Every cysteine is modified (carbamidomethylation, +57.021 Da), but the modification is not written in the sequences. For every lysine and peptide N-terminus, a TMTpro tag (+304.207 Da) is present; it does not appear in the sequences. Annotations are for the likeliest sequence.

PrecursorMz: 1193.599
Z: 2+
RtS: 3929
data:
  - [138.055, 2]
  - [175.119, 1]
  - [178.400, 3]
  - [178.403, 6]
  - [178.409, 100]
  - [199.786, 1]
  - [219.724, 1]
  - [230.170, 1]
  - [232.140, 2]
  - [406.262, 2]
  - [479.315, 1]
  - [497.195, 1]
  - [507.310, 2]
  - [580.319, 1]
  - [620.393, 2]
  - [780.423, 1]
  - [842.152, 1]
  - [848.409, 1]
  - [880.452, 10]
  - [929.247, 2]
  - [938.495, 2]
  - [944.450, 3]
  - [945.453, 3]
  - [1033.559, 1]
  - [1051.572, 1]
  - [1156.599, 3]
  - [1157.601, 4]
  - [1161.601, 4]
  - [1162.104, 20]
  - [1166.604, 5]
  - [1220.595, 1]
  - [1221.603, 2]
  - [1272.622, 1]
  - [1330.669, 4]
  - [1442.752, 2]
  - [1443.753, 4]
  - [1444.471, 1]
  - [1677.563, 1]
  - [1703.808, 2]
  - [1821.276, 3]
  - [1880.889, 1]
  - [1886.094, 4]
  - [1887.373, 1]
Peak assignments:
y1	175.12
y2	232.14
y8	944.45
y10	1220.60
b1	406.26
b2	507.31
b3	620.39
b4	780.42
b6	938.50
b7	1051.57
b8	1166.60
b10	1442.75
y8-CH4SO	880.45
y10-CH4SO	1156.60
b7-H2O	1033.56
a2	479.32
prec-CH4SO++	1161.60
y8 iso1	945.45
y10-CH4SO iso1	1157.60
y10 iso1	1221.60
Possible identities:
* TTLCGTLDYLPPEM[Oxidation]IEGR - fairly high, 90%
PTMs: oxidation on M14
Chemical formula: C97[13C]7H169N23[15N]2O34S2
Bond coverage: 10 of 17
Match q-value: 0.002

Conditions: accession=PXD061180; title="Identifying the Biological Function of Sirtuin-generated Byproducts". Organism(s): Homo sapiens. Recorded for this sample: strain: HCT116; material: cell lysate; extract: soluble fraction after 48-58 °C heat gradient; multiplexed treatments: water control, O-acetyl-ADP-ribose, ADP-ribose, nicotinamide, NAD, AMP (1 mM each). The peptides result from digestion with trypsin. Fragmentation by HCD; spectra measured on Orbitrap Fusion Lumos.